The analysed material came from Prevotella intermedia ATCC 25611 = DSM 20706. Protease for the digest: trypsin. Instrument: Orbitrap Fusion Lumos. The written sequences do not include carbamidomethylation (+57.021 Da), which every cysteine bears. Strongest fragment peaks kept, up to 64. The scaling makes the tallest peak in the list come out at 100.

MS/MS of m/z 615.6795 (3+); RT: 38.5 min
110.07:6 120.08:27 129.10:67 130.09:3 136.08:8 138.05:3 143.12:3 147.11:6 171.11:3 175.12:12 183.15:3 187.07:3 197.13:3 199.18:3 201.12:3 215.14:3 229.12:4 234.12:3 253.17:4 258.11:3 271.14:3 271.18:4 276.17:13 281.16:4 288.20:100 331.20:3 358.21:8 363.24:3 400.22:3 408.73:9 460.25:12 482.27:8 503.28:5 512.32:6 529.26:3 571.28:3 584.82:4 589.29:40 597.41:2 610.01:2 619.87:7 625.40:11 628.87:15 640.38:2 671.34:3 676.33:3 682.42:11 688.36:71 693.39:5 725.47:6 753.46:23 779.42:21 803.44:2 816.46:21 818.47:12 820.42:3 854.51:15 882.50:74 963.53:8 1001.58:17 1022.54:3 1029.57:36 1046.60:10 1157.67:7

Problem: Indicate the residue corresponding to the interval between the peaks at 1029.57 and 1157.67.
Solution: It works out to 128.10, which fits lysine (K) (residue mass 128.09).

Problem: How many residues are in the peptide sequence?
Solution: It has 16 residues.

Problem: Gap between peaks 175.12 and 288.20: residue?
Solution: Delta = 113.08; match: leucine or isoleucine (L/I) (residue mass 113.08).

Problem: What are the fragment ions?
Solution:
y2	288.20
b8	882.50
y6	688.36
y5	589.29
b9	1029.57
immonium F	120.08
b7	753.46
b14²⁺	779.42
y7	816.46
a9	1001.58
b11²⁺	628.87
a8	854.51
FK internal	276.17
y1	175.12
y4	460.25
b6	682.42
b5	625.40
y7²⁺	408.73
y8	963.53
y8²⁺	482.27
b10	1157.67
b11-H2O²⁺	619.87
b4	512.32
a7	725.47
b12²⁺	693.39
b2-NH3	253.17
VE internal	229.12
y2-NH3	271.18
IG internal	171.11
VE-CO internal	201.12
GAE internal	258.11
y5-H2O	571.28
EG internal	187.07
IG-CO internal	143.12
y7-NH3²⁺	400.22
prec-NH3³⁺	610.01
a5	597.41

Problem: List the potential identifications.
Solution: IREIIGAEFKVEGDLR (99%)

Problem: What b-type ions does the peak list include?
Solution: b4, b5, b6, b7, b8, b9, b10, b11, b12 and b14.

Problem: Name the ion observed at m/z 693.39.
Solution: The peak at m/z 693.39 comes from b12²⁺, that is, the first 12 residues (IREIIGAEFKVE), charge 2+.